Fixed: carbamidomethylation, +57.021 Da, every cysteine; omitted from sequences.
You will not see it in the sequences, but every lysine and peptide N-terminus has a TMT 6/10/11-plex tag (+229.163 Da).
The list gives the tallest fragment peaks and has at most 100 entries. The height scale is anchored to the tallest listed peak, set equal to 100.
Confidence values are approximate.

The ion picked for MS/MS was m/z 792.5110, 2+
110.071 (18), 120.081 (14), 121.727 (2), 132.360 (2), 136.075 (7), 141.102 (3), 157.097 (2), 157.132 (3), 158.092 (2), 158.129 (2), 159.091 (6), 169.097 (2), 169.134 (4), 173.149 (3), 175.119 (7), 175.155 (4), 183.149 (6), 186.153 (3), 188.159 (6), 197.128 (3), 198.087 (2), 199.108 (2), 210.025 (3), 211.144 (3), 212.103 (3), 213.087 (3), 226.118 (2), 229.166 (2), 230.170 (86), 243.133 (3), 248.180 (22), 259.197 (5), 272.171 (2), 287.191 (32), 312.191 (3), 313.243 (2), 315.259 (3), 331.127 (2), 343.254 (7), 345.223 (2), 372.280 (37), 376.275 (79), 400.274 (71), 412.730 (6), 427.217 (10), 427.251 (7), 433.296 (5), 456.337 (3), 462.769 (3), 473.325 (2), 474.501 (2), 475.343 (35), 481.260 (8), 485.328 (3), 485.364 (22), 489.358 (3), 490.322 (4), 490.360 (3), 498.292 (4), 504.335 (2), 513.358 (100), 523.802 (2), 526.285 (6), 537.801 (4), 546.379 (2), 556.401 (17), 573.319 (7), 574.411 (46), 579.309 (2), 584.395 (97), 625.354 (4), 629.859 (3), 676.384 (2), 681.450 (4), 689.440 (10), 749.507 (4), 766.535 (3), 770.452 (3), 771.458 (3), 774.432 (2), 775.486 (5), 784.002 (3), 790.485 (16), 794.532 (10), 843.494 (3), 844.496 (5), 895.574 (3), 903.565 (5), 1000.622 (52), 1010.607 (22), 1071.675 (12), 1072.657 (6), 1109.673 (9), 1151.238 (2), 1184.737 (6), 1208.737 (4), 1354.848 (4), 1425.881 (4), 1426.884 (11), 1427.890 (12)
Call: GLLAPITDVVK, 99%
Molecular formula: C68[13C]8H132N14[15N]2O19
Calculated monoisotopic mass: 1583.0064 Da
Precursor mass error: +0.7 ppm
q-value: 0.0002
Order not shown by the fragments: none
Peak annotations:
141.102 → internal-AP-CO
169.097 → internal-AP
183.149 → internal-PI-CO
211.144 → internal-PI
230.170 → intact tag
259.197 → a1
287.191 → b1
312.191 → internal-PIT
372.280 → a2
376.275 → y1
400.274 → b2
427.217 → internal-PITD
475.343 → y2
485.364 → a3
513.358 → b3
526.285 → internal-PITDV
556.401 → y3-H2O
574.411 → y3
584.395 → b4
625.354 → internal-PITDVV
681.450 → b5
689.440 → y4
766.535 → a6
784.002 → p-NH3 2+
790.485 → y5
794.532 → b6
895.574 → b7
903.565 → y6
1000.622 → y7
1010.607 → b8
1109.673 → b9
1184.737 → y9
1208.737 → b10

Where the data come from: Digest: trypsin.